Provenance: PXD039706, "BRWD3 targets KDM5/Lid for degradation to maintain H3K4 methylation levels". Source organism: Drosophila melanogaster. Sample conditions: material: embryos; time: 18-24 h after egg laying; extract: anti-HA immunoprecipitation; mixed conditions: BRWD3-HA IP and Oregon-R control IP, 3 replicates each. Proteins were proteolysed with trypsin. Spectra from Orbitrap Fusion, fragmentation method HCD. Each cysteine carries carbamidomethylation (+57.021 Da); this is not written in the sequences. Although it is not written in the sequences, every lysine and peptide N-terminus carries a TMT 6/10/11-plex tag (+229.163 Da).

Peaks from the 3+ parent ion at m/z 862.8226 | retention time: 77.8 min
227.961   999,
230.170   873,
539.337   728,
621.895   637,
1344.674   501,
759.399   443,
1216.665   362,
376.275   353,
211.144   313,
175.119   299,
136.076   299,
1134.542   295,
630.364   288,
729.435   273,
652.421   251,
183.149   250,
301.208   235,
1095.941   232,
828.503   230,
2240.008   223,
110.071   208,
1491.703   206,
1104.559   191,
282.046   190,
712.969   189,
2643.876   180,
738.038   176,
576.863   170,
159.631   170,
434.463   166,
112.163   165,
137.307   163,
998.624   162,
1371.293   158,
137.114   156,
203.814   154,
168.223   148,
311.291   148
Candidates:
#1 ALSEVVGKPLPYDNLDELR 90%
Modified residues: only the fixed ones
Theoretical neutral mass: 2585.4470 Da
Precursor mass error: -0.4 ppm
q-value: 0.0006
Neutral mass: 2585.446 Da
Fragment ions:
mz,ion
136.08,Y immonium
175.12,y1
230.17,tag ion
301.21,b1
621.90,b8 2+
630.36,b4
729.44,b5
759.40,y6
828.50,b6
1134.54,y9
1344.67,y11